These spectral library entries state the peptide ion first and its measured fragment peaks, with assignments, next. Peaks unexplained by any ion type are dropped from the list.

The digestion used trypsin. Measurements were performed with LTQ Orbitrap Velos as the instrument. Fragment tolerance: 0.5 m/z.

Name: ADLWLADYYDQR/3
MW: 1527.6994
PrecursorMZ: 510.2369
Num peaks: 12
303.21 20 y2
418.23 100 y3
430.28 95 y6²⁺
486.33 34 b4
522.32 49 y8²⁺
556.32 50 b9²⁺
581.35 94 y4
599.38 65 b5
615.46 26 y9²⁺
670.36 84 b6
785.35 39 b7
948.46 38 b8
P(correct): 99%

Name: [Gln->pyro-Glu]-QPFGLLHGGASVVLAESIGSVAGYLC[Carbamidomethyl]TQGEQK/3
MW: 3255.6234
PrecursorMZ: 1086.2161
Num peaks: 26
589.21 14 y5
690.34 31 y6
780.71 14 b16²⁺
850.39 45 y7
851.50 14 y7+i
909.29 38 b19²⁺
963.54 45 y8
964.54 17 y8+i
993.19 66 b21-H2O²⁺
1028.79 14 b22-H2O²⁺
1037.44 27 b22²⁺
1055.57 17 y20²⁺
1126.46 22 y9
1147.61 28 b12
1148.78 35 y22²⁺
1166.57 23 y10-NH3
1183.52 100 y10
1184.54 38 y10+i
1246.69 22 b13
1254.62 43 y11
1359.76 26 b14
1360.69 18 b14+i
1430.81 15 b15
1431.69 15 b15+i
1760.02 16 b18
1760.97 15 b18+i
P(correct): 90%

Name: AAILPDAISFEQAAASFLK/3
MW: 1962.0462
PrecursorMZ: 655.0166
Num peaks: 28
256.11 12 b3
341.26 6 a4
369.27 19 b4
407.32 18 y3
494.34 29 y4
495.42 6 y4+i
563.35 8 b6-H2O
565.36 22 y5
599.74 21 y11²⁺
634.32 7 b7-H2O
636.43 45 y6
637.42 20 y6+i
664.52 11 b13²⁺
700.09 22 b14²⁺
707.45 17 y7
735.63 21 b15²⁺
740.40 10 y14-H2O²⁺
765.44 32 b8
766.44 10 b8+i
769.98 6 b16-H2O²⁺
778.84 14 b16²⁺
789.01 8 y15-H2O²⁺
798.10 100 y15²⁺
835.52 11 y8
843.60 21 b17-H2O²⁺
854.69 32 y16²⁺
909.10 24 b18²⁺
911.24 20 y17²⁺
P(correct): 99%

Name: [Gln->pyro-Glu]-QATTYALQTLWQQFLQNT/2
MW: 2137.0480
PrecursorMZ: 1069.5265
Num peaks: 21
530.24 44 b5-H2O
548.23 33 b5
604.28 23 y5-H2O
619.33 71 b6
622.33 19 y5
732.46 78 b7
733.45 37 b7+i
750.46 39 y6
832.49 22 a8
860.41 49 b8
878.48 45 y7
943.53 59 b9-H2O
944.51 40 b9-H2O+i
961.36 56 b9
1260.72 77 b11
1261.66 100 y10-NH3
1262.70 33 y10-NH3+i
1278.60 21 y10
1371.69 42 b12-NH3
1776.88 33 b15
1777.98 28 b15+i
P(correct): 99%

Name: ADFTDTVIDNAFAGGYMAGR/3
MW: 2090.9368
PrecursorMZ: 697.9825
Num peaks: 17
434.29 31 y4
582.45 23 b11²⁺
597.38 23 y5
615.48 53 y12²⁺
654.46 51 y6
655.74 57 b12²⁺
672.06 98 y13²⁺
711.41 100 y7
712.37 21 y7+i
719.76 25 b14²⁺
732.43 24 b7-H2O
748.51 31 b15²⁺
750.43 53 b7
829.69 48 y16²⁺
863.47 33 b8
895.63 33 b17²⁺
1163.54 22 b11
P(correct): 99%